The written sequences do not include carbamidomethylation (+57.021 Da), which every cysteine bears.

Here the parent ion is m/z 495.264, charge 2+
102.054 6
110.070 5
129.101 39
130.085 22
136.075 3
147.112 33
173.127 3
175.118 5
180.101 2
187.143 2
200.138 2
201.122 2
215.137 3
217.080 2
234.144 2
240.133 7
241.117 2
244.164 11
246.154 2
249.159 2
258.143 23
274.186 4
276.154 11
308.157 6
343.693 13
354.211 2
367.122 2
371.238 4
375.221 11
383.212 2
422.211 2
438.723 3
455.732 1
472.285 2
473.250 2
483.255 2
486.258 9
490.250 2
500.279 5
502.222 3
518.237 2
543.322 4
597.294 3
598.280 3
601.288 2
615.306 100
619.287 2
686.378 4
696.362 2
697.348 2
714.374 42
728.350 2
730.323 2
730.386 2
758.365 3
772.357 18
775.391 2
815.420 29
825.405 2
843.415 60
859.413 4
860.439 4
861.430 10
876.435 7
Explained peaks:
m/z 147.112: y1
m/z 276.154: y2
m/z 375.221: y3
m/z 490.250: y4
m/z 619.287: y5
m/z 775.391: y6
m/z 876.435: y7
m/z 438.723: y7++
m/z 215.137: b2
m/z 371.238: b3
m/z 500.279: b4
m/z 615.306: b5
m/z 308.157: b5++
m/z 714.374: b6
m/z 843.415: b7
m/z 422.211: b7++
m/z 129.101: y1-H2O
m/z 130.085: y1-NH3
m/z 258.143: y2-H2O
m/z 758.365: y6-NH3
m/z 859.413: y7-NH3
m/z 354.211: b3-NH3
m/z 483.255: b4-NH3
m/z 597.294: b5-H2O
m/z 598.280: b5-NH3
m/z 696.362: b6-H2O
m/z 697.348: b6-NH3
m/z 825.405: b7-H2O
m/z 187.143: a2
m/z 472.285: a4
m/z 686.378: a6
m/z 815.420: a7
m/z 486.258: prec-H2O++
m/z 502.222: internal-TRED
m/z 102.054: imm. E
Candidate sequences:
1. LTREDVEK	tentative, 50%
2. ITREDVEK	tentative, 50%

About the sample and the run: Proteolysis was carried out with trypsin. Instrument used: Orbitrap Fusion Lumos. Fragmentation used: HCD.